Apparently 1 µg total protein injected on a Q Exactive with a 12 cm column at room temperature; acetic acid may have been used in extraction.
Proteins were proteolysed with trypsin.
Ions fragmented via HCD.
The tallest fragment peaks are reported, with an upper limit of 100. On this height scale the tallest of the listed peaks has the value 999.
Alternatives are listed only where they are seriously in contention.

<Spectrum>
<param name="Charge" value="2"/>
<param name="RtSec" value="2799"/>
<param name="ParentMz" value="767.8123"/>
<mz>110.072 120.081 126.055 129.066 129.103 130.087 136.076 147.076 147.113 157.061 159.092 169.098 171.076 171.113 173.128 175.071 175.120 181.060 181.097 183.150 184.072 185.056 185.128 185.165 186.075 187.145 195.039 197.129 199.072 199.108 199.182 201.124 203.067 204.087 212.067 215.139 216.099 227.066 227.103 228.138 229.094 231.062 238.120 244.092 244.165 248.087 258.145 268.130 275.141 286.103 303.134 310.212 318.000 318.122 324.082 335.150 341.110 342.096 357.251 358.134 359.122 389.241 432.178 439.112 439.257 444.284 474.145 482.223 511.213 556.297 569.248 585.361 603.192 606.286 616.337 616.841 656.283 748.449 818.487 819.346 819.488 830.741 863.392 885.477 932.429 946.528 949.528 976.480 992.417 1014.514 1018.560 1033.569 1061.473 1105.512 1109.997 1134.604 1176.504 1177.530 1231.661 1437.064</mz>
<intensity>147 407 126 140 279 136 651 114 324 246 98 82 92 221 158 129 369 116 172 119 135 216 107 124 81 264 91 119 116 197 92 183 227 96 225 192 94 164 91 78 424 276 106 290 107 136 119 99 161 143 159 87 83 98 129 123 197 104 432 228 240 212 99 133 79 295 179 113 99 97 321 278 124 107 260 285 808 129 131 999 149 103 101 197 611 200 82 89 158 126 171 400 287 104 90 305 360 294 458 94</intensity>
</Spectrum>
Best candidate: DDQDELYSSFC(+57.02)R
Posterior probability: 0.99
Molecular formula: C63H91N17O26S
Matched intensity: 33%
Stretches of unproven order: none
Peak labels: imm. F (120.081), imm. Y (136.076), y(1) (175.120), a(2) (203.067), b(2) (231.062), y(2)-NH3 (318.122), y(2) (335.150), b(3)-H2O (341.110), b(3)-NH3 (342.096), b(3) (359.122), b(4) (474.145), y(3) (482.223), y(4) (569.248), b(5) (603.192), y(5) (656.283), y(6) (819.346), y(7) (932.429), y(8) (1061.473), y(9) (1176.504)